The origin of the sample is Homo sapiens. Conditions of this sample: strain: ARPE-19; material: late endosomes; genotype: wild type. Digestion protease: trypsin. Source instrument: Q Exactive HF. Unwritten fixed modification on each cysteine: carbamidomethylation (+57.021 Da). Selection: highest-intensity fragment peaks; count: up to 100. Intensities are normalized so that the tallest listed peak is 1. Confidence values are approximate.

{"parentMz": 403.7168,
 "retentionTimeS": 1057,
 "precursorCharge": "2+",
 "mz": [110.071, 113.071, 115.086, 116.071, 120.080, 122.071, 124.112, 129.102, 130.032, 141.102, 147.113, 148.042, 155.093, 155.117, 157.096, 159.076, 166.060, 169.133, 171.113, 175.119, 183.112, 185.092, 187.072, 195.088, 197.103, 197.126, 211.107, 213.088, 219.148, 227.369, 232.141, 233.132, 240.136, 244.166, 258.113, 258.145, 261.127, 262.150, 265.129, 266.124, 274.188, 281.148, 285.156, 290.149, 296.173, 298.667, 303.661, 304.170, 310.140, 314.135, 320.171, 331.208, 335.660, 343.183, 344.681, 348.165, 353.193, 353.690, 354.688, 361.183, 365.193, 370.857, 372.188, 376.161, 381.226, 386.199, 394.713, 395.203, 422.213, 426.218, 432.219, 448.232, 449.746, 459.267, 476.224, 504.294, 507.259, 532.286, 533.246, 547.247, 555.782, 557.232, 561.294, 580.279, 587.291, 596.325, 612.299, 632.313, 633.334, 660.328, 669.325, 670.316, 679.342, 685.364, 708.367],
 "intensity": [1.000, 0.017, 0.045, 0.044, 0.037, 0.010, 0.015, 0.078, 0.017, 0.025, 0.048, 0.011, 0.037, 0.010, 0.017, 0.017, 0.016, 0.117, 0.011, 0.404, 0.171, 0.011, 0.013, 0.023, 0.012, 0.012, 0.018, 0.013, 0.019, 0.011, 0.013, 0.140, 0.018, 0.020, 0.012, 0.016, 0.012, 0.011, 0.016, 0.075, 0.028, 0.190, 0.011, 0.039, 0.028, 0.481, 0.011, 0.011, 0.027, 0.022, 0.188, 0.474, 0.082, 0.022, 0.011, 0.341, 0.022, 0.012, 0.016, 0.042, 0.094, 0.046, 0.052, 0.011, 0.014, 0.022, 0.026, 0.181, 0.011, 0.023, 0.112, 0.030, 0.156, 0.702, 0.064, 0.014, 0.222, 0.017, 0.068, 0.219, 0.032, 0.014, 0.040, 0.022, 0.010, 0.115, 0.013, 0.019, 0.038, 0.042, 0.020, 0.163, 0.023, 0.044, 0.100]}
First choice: (-17.03)-QVHQGVR - firm
Mods: cyclisation to pyroglutamate on the N-terminus | Cleavages seen: 5 of 6 | From protein: Carboxypeptidase D (CPD, O75976) | Protein positions: 791-797 | Organism: Homo sapiens | Measured neutral mass: 805.419 Da | Order not shown by the fragments: Q1-V2
Peak labels: 175.119 [y1], 274.188 [y2], 331.208 [y3], 459.267 [y4], 596.325 [y5], 298.667 [y5²⁺], 211.107 [b2], 348.165 [b3], 476.224 [b4], 533.246 [b5], 632.313 [b6], 183.112 [a2], 320.171 [a3], 448.232 [a4], 394.713 [parent-H2O²⁺], 395.203 [parent-NH3²⁺], 129.102 [int(GV-CO)], 157.096 [int(GV)], 266.124 [int(HQ)], 285.156 [int(QGV)], 365.193 [int(VHQ)], 422.213 [int(VHQG)], 110.071 [imm(H)]